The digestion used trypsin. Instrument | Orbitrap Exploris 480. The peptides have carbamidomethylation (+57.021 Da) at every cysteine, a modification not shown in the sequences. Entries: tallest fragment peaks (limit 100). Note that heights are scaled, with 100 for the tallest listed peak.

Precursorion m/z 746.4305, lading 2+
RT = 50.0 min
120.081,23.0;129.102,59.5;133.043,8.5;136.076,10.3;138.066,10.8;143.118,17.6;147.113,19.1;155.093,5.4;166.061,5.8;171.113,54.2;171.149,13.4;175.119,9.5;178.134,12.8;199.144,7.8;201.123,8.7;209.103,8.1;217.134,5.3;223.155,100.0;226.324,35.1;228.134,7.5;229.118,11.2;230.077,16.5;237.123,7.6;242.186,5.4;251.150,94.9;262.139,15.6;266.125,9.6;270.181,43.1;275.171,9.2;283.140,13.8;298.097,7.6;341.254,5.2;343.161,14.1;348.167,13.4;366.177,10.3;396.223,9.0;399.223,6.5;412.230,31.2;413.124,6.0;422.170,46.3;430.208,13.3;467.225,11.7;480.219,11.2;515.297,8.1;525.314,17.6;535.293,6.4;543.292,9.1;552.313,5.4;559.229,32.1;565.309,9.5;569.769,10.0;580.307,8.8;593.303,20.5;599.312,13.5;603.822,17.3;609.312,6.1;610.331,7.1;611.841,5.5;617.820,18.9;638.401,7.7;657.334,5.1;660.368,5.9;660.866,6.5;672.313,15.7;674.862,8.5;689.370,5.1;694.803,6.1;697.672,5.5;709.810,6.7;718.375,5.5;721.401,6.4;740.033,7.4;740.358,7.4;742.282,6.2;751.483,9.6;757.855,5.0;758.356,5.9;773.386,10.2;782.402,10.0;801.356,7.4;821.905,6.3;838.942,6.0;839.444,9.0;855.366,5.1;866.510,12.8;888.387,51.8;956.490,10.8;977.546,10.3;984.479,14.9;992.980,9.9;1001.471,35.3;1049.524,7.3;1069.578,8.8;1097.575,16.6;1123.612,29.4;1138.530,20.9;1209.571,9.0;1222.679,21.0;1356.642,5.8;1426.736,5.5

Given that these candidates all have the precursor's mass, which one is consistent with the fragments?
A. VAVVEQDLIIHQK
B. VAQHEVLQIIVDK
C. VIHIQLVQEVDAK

Answer: A

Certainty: confident, 99%
Peak annotations:
y1	147.113
y2	275.171
y3	412.230
y4	525.314
y5	638.401
y6	751.483
y7	866.510
y9	1123.612
y10	1222.679
y10^2	611.841
b2	171.113
b3	270.181
y1-18	129.102
y8-17	977.546
a2	143.118
a3	242.186
internal AVVE	399.223